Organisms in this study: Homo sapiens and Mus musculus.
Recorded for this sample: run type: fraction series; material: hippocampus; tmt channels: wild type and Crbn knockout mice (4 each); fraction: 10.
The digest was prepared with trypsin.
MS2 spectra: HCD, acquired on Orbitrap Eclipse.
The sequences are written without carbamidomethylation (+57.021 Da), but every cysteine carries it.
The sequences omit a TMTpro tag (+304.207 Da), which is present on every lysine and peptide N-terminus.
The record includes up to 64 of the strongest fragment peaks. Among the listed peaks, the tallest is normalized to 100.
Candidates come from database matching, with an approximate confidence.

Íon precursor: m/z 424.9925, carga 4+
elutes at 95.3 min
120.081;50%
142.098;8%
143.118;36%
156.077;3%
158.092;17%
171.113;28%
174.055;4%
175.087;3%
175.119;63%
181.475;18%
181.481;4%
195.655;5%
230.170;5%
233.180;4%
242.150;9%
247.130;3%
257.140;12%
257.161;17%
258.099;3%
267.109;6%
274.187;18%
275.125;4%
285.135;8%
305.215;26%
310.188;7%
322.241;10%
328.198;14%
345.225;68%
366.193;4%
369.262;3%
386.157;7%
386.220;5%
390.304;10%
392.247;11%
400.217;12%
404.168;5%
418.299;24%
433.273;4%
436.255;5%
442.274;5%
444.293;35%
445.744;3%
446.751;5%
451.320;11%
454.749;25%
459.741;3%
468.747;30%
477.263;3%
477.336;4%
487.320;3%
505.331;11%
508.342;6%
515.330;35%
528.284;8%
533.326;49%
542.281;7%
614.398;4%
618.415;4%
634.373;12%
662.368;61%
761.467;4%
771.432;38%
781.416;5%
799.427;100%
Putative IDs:
1. IDEHHFVAVAVR (99%)
Mods: only the fixed ones
Elemental formula: C71[13C]7H122N20[15N]2O20
Calculated monoisotopic mass: 1695.9381 Da
Precursor mass error: +1.6 ppm
Explained intensity: 82%
Bonds covered: 11 of 11
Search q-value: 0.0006
Protein: L-aminoadipate-semialdehyde dehydrogenase-phosphopantetheinyl transferase (Aasdhppt, Q9CQF6)
Measured neutral mass: 1695.941 Da
Order not shown by the fragments: none
Annotation: 175.119 is y1 | 274.187 is y2 | 345.225 is y3 | 444.293 is y4 | 515.330 is y5 | 614.398 is y6 | 761.467 is y7 | 418.299 is b1 | 533.326 is b2 | 662.368 is b3 | 799.427 is b4 | 400.217 is b4++ | 468.747 is b5++ | 542.281 is b6++ | 158.092 is y1-NH3 | 257.161 is y2-NH3 | 328.198 is y3-NH3 | 781.416 is b4-H2O | 459.741 is b5-H2O++ | 390.304 is a1 | 505.331 is a2 | 634.373 is a3 | 771.432 is a4 | 143.118 is int. VA-CO | 171.113 is int. VA | 242.150 is int. AVA | 247.130 is int. HH-CO | 257.140 is int. HF-CO | 267.109 is int. EH | 275.125 is int. HH | 285.135 is int. HF | 386.157 is int. EHH-H2O | 404.168 is int. EHH | 120.081 is imm F | 305.215 is whole tag